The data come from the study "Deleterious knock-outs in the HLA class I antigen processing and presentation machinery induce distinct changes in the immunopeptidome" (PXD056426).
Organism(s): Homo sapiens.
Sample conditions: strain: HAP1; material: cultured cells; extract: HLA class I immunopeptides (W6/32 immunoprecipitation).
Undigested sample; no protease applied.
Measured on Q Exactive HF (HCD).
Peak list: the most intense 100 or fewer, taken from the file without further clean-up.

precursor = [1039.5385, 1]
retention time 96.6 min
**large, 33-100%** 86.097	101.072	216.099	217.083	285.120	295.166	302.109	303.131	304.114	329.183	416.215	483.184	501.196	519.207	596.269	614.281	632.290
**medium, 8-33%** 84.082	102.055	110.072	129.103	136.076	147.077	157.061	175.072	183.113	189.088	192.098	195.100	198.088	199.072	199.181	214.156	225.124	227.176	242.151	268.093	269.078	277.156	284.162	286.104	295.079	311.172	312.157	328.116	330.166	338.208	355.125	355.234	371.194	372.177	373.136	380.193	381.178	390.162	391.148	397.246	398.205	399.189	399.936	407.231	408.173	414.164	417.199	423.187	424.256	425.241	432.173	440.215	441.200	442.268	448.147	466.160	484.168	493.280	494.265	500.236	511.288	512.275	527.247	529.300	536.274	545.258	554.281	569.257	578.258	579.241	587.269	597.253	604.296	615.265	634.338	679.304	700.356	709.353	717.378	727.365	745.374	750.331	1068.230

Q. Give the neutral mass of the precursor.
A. It is 1038.531 Da, since (m/z − 1.00728) × 1 gives that value.

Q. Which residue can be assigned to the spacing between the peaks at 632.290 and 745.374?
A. With a residue mass of 113.084, leucine or isoleucine (L/I) matches the gap of 113.084.

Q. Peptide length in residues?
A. Number of residues: 9.

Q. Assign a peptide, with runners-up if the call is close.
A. SESSQLLYL (0.99)

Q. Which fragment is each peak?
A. 86.097 imm(L/I) | 101.072 imm(Q) | 102.055 imm(E) | 136.076 imm(Y) | 189.088 a2+ | 217.083 b2+ | 277.156 y2-H2O+ | 285.120 SSQ-H2O internal | 295.166 y2+ | 303.131 SSQ internal | 304.114 b3+ | 311.172 SQL-H2O internal | 329.183 SQL internal | 355.234 QLL internal | 373.136 b4-H2O+ | 391.148 b4+ | 416.215 SSQL internal | 432.173 ESSQ internal | 442.268 SQLL internal | 501.196 b5-H2O+ | 519.207 b5+ | 604.296 a6+ | 614.281 b6-H2O+ | 615.265 b6-NH3+ | 632.290 b6+ | 717.378 a7+ | 727.365 b7-H2O+ | 745.374 b7+

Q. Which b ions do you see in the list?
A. b2, b3, b4, b5, b6 and b7.

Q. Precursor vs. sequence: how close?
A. Since the calculated m/z is 1039.5306, the error works out to +7.6 ppm.